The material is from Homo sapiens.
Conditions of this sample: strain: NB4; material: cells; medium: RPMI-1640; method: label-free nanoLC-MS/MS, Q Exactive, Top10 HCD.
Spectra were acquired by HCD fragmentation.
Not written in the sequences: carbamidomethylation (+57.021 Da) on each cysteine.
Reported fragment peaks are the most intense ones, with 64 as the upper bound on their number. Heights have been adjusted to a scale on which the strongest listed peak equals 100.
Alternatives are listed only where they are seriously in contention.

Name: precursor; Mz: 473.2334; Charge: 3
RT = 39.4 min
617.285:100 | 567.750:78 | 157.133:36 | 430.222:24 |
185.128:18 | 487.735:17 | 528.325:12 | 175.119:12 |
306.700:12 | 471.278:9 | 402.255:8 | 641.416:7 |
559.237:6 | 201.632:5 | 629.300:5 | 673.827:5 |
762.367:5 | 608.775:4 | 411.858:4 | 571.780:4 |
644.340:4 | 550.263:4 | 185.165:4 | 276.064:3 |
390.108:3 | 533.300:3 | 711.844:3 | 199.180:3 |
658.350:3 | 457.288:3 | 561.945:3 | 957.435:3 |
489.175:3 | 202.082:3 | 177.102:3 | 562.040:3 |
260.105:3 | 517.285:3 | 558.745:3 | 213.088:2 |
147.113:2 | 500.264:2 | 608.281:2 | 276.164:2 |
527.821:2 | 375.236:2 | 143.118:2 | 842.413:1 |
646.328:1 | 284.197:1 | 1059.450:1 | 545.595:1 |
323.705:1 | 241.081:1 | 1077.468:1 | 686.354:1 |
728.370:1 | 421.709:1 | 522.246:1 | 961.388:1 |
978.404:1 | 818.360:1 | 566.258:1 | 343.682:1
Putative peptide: ALVCDNVEDARR
Posterior probability: 0.99
Could also be: -
Chemical formula: C56H96N20O21S; Share of listed intensity explained: 75%; Bond coverage: 9 of 11; Measured neutral mass: 1416.678 Da
Labelled peaks:
  617.285 y10²⁺
  567.750 y9²⁺
  157.133 a2
  430.222 y7²⁺
  185.128 b2
  487.735 y8²⁺
  175.119 y1
  402.255 y3
  559.237 y9-NH3²⁺
  201.632 y3²⁺
  629.300 y5-NH3
  673.827 y11²⁺
  608.775 y10-NH3²⁺
  411.858 y10³⁺
  276.064 internal-CD
  390.108 internal-CDN
  957.435 y8-NH3
  489.175 internal-VCDN
  260.105 internal-VC
  517.285 y4
  558.745 y9-H2O²⁺
  608.281 y10-H2O²⁺
  842.413 y7-NH3
  646.328 y5
  284.197 b3
  728.370 y6-NH3
  421.709 y7-NH3²⁺